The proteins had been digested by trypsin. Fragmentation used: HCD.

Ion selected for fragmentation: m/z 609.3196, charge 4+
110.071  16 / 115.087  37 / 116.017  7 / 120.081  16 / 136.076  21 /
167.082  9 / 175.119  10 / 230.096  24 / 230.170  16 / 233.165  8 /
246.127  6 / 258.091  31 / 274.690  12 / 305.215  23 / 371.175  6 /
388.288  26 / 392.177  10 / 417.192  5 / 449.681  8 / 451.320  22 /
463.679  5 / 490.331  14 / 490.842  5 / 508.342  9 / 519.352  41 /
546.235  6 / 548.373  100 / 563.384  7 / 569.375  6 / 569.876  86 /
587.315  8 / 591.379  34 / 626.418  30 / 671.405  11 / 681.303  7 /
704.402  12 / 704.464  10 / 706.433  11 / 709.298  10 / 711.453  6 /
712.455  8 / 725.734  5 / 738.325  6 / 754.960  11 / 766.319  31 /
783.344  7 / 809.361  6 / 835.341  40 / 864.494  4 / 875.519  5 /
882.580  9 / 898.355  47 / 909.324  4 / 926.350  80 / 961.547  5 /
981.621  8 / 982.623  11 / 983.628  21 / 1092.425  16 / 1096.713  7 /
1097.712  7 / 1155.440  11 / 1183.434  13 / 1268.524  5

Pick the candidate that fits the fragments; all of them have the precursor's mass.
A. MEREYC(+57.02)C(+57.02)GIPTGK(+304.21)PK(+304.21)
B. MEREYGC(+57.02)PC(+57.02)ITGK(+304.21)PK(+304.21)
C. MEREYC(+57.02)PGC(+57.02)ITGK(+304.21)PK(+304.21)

Best fit: B
The counts of b and y ions that match are 9 for A, 16 for B and 12 for C.

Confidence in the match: 0.99
Ion assignments:
451.320 → y1
548.373 → y2
274.690 → y2++
490.842 → y3++
519.352 → y4++
569.876 → y5++
626.418 → y6++
706.433 → y7++
754.960 → y8++
417.192 → b3
546.235 → b4
709.298 → b5
766.319 → b6
926.350 → b7
463.679 → b7++
1183.434 → b9
909.324 → b7-NH3
681.303 → a5
738.325 → a6
898.355 → a7
1155.440 → a9
230.096 → internal-C(+57.02)P-CO
258.091 → internal-C(+57.02)P
371.175 → internal-PC(+57.02)I
490.331 → internal-GK(+304.21)
591.379 → internal-TGK(+304.21)
704.464 → internal-ITGK(+304.21)
961.547 → internal-PC(+57.02)ITGK(+304.21)
136.076 → immonium Y
305.215 → whole tag